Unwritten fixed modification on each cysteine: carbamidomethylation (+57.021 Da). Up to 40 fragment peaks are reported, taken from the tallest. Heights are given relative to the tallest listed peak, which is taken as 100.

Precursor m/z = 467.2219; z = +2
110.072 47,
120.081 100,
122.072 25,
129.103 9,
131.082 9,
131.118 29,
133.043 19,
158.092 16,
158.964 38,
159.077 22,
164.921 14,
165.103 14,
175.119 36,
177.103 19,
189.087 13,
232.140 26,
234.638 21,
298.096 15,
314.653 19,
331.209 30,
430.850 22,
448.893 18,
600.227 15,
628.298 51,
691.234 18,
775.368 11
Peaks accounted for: 175.119 (y(1) +R), 232.140 (y(2) +G), 331.209 (y(3) +V), 234.638 (y(4)^2 +H), 628.298 (y(5) +C), 314.653 (y(5)^2), 775.368 (y(6) +F), 159.077 (b(2) +TG), 158.092 (y(1)-NH3), 131.082 (a(2)), 298.096 (internal CH), 110.072 (H immonium), 120.081 (F immonium), 133.043 (C(cam) immonium)
Possible sequences:
1. TGFCHVGR (prob. 0.99)
PTMs: only the fixed ones
Chemical formula: C39H60N14O11S
Monoisotopic mass: 932.4287 Da
Mass error: +0.6 ppm
Backbone bonds with an ion: 6 of 7
Specificity: one end was not made by the enzyme
Order not shown by the fragments: T1-G2

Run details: In terms of species, the sample is from Rattus norvegicus. Scent marks, urine or clitoral gland extracts diluted in 25 mM ammonium bicarbonate, in-solution trypsin digestion; nanoLC C18 (50 cm) 3-40% acetonitrile gradient, Q Exactive or Q Exactive HF, DDA top-10 HCD, label-free quantification. The sample: method: nanoLC-MS/MS, data-dependent acquisition, label-free. Digested with trypsin.